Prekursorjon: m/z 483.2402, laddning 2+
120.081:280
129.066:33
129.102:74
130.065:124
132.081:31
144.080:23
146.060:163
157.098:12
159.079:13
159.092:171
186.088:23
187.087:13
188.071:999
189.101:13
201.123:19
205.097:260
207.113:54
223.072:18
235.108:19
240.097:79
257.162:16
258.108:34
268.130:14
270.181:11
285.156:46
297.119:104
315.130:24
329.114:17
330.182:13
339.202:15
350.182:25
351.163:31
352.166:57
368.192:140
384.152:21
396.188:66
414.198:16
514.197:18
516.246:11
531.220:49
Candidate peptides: {"EQGVLSFW": "99%"}
Molecular formula: C46H64N10O13
Mass error: +0.4 ppm
Matched intensity: 37%
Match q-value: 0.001
Protein's organism: Mus musculus
Precursor neutral mass: 964.466 Da
Order not shown by the fragments: E1-Q2, L5-S6
Fragment ions:
120.081:280 [imm(F)]
129.066:33 [?]
129.102:74 [?]
130.065:124 [?]
132.081:31 [?]
144.080:23 [?]
146.060:163 [?]
157.098:12 [?]
159.079:13 [?]
159.092:171 [imm(W)]
186.088:23 [?]
187.087:13 [y1-H2O]
188.071:999 [?]
189.101:13 [?]
201.123:19 [?]
205.097:260 [y1]
207.113:54 [?]
223.072:18 [?]
235.108:19 [?]
240.097:79 [b2-H2O]
257.162:16 [?]
258.108:34 [b2]
268.130:14 [?]
270.181:11 [GVL internal]
285.156:46 [QGV internal]
297.119:104 [b3-H2O]
315.130:24 [b3]
329.114:17 [?]
330.182:13 [?]
339.202:15 [?]
350.182:25 [?]
351.163:31 [?]
352.166:57 [y2]
368.192:140 [?]
384.152:21 [?]
396.188:66 [b4-H2O]
414.198:16 [b4]
514.197:18 [?]
516.246:11 [?]
531.220:49 [?]

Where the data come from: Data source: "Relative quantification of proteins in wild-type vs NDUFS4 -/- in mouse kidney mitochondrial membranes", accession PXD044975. The sample originates from Mus musculus. Sample conditions: material: kidney mitochondrial membranes; genotype: Ndufs4 knockout (-/-); health: Leigh syndrome model; time: age 4-5 weeks. Digestion protease: trypsin. Mass spectrometer Q Exactive HF, fragmentation HCD.